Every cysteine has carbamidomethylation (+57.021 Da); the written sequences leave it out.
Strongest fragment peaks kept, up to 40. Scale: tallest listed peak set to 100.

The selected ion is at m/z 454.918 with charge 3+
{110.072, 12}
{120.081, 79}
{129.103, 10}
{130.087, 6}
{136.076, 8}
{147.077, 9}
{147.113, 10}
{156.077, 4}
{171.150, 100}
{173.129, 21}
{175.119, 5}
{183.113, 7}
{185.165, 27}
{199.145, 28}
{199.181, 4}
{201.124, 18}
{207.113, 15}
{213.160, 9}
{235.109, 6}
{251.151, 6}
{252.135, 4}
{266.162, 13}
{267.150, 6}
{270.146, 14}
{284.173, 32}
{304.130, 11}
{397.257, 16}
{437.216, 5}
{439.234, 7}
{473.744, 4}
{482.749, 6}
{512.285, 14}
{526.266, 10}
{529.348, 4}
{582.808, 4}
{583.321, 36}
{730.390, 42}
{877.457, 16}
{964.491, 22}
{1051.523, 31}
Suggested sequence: VVISSFFADIHK
Reliability: 99%
Modifications: none | Molecular formula: C65H99N15O17 | Monoisotopic mass: 1361.7343 Da | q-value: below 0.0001 | Precursor neutral mass: 1361.732 Da
Fragment annotation: a2 171.15, imm(F) 120.08, y6 730.39, y5 583.32, y2 284.17, y9 1051.52, b2 199.15, int VI-CO 185.17, y8 964.49, int IS-CO 173.13, int IS 201.12, y3 397.26, y7 877.46, int SF-CO 207.11, y4 512.29, y2-H2O 266.16, imm(H) 110.07, y1 147.11, y9 2+ 526.27, y1-H2O 129.10, int VI 213.16, int IS-H2O 183.11, y7 2+ 439.23, int IH 251.15, int SF 235.11, y8 2+ 482.75, y1-NH3 130.09, int ADIH 437.22, y10 2+ 582.81, y8-H2O 2+ 473.74

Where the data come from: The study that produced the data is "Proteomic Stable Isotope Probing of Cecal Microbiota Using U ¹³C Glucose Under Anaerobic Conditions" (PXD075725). Conditions of this sample: organism: mouse cecal microbiota; treatment: 100% U-13C glucose labelling; medium: deoxygenated M9 medium with 0.3 g/L sodium thioglycolate; setting: anaerobic incubation. The peptides come from proteins digested with trypsin. Spectra from Orbitrap Fusion Lumos, fragmentation method HCD.